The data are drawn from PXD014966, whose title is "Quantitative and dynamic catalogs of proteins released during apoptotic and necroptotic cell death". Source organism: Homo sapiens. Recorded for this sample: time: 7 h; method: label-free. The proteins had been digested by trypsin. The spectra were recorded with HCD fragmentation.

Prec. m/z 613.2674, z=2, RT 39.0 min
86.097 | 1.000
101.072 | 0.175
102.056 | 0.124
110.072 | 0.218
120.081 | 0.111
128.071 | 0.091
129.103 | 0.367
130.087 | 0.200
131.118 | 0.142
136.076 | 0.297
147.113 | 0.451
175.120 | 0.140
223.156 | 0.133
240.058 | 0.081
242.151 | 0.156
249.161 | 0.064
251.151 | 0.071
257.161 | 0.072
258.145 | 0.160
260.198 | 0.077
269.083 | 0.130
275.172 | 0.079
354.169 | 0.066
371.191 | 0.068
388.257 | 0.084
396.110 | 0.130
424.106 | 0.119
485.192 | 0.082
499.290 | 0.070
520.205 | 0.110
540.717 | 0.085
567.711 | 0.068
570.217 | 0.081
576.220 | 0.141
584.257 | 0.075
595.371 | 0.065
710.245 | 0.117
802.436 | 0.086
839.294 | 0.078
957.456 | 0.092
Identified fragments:
  147.113 y1
  275.172 y2
  388.257 y3
  802.436 y7
  242.151 b2
  424.106 b3
  129.103 y1-H2O
  130.087 y1-NH3
  257.161 y2-H2O
  258.145 y2-NH3
  499.290 y4-H2O
  396.110 a3
  86.097 imm L/I
  101.072 imm Q
  102.056 imm E
Ranked matches:
1) IQEVADELQK plus an iron(III) ion in place of three protons (+52.911 Da), site not determined: fairly high
Protein's organism: Homo sapiens